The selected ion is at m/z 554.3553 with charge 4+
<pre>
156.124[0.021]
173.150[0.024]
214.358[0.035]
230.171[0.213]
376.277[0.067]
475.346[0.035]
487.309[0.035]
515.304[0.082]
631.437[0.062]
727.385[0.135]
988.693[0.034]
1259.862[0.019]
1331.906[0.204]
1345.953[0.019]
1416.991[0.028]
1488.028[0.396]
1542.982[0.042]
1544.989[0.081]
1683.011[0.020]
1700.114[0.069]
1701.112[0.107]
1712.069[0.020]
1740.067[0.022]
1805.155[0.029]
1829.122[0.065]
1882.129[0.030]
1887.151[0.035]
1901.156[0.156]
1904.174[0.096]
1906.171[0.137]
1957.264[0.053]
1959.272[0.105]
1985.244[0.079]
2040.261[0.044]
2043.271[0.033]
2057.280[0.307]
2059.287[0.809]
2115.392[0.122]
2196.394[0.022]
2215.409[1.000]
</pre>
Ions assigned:
376.277  y1
475.346  y2
631.437  y4
988.693  y5
1345.953  y6
1416.991  y7
1488.028  y8
1700.114  y10
515.304  b2
727.385  b4
1740.067  b10
487.309  a2
1712.069  a10
230.171  whole tag
1701.112  y10 M+1
Leading candidate: [+229.1629]-GK[+100.0160]PDAAK[+229.1629]K[+229.1629]GVVK[+229.1629] 90%
Modifications: a TMT 6/10/11-plex tag on the N-terminus, succinylation on K2, a TMT 6/10/11-plex tag on K7, a TMT 6/10/11-plex tag on K8 and a TMT 6/10/11-plex tag on K12
Theoretical neutral mass: 2213.3919 Da
Error: +0.1 ppm
Matched intensity: 27%
Cleavages seen: 8 of 11
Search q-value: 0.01
Organism: Homo sapiens
Measured neutral mass: 2213.392 Da
Residues whose order the peaks leave open: G1-K2, P3-D4, G9-V10

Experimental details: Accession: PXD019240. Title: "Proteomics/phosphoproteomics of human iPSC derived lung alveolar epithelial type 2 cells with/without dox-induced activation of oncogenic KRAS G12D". Source species: Homo sapiens. Recorded for this sample: strain: iPSC line with NKX2-1 GFP and SFTPC tdTomato reporters; material: iPSC-derived alveolar epithelial type 2 cells; genotype: doxycycline-inducible KRAS G12D in AAVS1; extract: whole proteome; tmt mix: doxycycline vs vehicle. Proteins were subjected to digestion with trypsin. Measurements were performed with Q Exactive HF-X as the instrument. Fragment m/z values are singly charged equivalents where a charge could be assigned, and as recorded otherwise.